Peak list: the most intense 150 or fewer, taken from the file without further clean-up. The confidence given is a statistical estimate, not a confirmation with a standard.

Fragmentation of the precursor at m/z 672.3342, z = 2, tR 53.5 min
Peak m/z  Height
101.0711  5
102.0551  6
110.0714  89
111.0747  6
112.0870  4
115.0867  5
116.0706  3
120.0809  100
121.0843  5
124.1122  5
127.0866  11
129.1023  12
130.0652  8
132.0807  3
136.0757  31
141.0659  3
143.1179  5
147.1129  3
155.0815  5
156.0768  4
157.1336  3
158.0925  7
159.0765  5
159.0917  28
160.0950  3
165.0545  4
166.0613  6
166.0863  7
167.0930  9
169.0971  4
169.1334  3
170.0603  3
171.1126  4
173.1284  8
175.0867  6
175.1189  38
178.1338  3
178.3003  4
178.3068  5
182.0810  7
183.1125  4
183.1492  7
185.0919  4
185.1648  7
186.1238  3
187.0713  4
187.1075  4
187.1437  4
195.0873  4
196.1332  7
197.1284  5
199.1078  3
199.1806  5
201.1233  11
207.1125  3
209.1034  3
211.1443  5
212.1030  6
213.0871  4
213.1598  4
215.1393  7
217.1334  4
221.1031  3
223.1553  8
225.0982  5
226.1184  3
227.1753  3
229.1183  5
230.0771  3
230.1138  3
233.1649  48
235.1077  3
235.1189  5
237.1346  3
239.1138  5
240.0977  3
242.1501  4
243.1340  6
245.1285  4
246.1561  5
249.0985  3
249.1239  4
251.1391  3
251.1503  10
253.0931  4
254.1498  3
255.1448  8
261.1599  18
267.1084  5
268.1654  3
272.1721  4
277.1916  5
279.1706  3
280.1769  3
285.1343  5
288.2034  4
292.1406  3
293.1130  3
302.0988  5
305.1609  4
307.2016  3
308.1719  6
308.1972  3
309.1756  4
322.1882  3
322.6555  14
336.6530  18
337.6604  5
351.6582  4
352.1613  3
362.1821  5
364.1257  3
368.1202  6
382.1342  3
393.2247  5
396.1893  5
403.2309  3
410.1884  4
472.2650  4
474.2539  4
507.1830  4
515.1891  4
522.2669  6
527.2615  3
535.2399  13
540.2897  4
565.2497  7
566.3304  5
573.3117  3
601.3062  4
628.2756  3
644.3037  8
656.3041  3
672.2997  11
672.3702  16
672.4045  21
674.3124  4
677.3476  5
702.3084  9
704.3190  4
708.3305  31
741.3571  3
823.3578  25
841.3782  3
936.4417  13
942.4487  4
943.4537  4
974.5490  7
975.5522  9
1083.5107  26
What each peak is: 175.1189: y1 +R | 322.1882: y2 +F | 393.2247: y3 +A | 522.2669: y4 +E | 708.3305: y6 +GE | 823.3578: y7 +D | 936.4417: y8 +I | 1083.5107: y9 +F | 261.1599: b2 +FI | 158.0925: y1-NH3 | 305.1609: y2-NH3 | 233.1649: a2 | 302.0988: DGE internal | 102.0551: imm E | 112.0870: imm R-NH3 | 120.0809: imm F | 121.0843: imm F 13C
Likeliest peptide: FIFIDGEEAFR - 99%
Modified residues: none; Chemical formula: C64H90N14O18; Theoretical neutral mass: 1342.6558 Da; Error: -1.4 ppm; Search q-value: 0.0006; Measured neutral mass: 1342.654 Da; Order not fixed by the main ion series: F1-I2, G6-E7

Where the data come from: organism=Scylla paramamosain. Cleavage enzyme: trypsin. Run on Orbitrap Fusion Lumos, fragmented with HCD.